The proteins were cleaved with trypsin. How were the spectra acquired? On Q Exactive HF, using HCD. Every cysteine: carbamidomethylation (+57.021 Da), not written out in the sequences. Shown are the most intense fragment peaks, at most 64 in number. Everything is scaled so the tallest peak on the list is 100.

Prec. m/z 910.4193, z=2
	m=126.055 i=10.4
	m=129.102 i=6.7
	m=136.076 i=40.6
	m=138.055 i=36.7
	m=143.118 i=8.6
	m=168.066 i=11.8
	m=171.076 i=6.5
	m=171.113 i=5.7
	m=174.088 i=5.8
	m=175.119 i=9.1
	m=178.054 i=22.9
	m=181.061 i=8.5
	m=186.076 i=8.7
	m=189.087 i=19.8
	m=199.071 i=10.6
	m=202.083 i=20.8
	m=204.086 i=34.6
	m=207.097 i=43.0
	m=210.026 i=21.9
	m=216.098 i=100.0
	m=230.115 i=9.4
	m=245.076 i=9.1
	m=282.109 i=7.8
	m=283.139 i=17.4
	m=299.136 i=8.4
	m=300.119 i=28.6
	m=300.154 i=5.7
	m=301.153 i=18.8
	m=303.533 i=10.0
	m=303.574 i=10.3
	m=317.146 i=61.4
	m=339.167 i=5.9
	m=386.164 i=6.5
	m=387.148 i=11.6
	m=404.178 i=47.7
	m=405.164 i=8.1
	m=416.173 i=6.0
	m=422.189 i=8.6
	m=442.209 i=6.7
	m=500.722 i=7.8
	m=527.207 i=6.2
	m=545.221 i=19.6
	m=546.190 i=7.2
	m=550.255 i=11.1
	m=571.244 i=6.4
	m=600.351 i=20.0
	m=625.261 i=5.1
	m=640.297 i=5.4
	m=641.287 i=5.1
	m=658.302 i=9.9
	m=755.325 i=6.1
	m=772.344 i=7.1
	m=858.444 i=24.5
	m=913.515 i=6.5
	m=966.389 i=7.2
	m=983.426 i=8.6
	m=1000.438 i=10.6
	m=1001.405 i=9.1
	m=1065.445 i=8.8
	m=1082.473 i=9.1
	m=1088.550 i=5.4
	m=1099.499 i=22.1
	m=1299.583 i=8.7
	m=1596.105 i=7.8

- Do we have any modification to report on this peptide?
  None to report.

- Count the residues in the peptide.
  Length: 17 residues.

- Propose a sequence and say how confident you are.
  NSVDELNNNVEAVSQTS (99%)

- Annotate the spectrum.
  317.15  y3-H2O
404.18  y4-H2O
207.10  y2
1099.50  b10
202.08  b2
189.09  y2-H2O
545.22  b5
301.15  b3
283.14  b3-H2O
1000.44  b9
658.30  b6
1082.47  b10-NH3
1299.58  b12
983.43  b9-NH3
422.19  y4
405.16  y4-NH3
772.34  b7
442.21  internal NNNV
527.21  b5-H2O
755.33  b7-NH3
416.17  b4
174.09  a2
300.15  internal VEA
640.30  b6-H2O
641.29  b6-NH3

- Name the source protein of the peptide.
  Fibrinogen beta chain (FGB, P02675), residues 125 to 141.

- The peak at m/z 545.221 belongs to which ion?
  What appears at m/z 545.221 is b5, namely the first 5 residues (NSVDE), charge 1+.

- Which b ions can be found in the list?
  b2, b3, b4, b5, b6, b7, b9, b10 and b12.

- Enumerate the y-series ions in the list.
  y2 and y4.